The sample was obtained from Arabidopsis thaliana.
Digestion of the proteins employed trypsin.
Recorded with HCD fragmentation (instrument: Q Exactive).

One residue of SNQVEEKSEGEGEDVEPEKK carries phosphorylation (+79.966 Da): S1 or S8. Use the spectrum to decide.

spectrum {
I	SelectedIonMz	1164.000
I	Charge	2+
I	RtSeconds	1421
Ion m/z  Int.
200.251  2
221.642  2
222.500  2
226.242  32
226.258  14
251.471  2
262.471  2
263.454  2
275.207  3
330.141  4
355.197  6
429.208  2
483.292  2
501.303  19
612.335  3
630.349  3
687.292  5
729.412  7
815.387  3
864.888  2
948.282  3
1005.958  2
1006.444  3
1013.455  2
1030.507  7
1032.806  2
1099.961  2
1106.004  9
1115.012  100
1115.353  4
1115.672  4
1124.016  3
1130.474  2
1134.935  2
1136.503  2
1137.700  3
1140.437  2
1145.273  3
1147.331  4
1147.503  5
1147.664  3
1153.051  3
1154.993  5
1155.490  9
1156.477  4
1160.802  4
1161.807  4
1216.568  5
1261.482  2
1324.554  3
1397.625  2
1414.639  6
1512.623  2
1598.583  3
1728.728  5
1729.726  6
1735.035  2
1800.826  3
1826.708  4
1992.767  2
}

The site is S8: SNQVEEKS[Phospho]EGEGEDVEPEKK. When tested against b3 at 330.141, b6 at 687.292 and b7 at 815.387, the placement at S8 holds and the placement at S1 does not.

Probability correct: 0.99
Labelled peaks:
y2	275.207
b3	330.141
internal-PEK	355.197
b4	429.208
y4-H2O	483.292
y4	501.303
y5-H2O	612.335
y5	630.349
b6	687.292
y6	729.412
b7	815.387
b9-H3PO4	1013.455
y9	1030.507
precursor-H3PO4²⁺	1115.012
precursor-H2O²⁺	1154.993
precursor-NH3²⁺	1155.490
y11	1216.568
y13-H3PO4	1414.639
y13	1512.623
b14	1598.583
b16-H3PO4	1728.728
b16-H3PO4+i	1729.726
y16-H3PO4	1800.826
b16	1826.708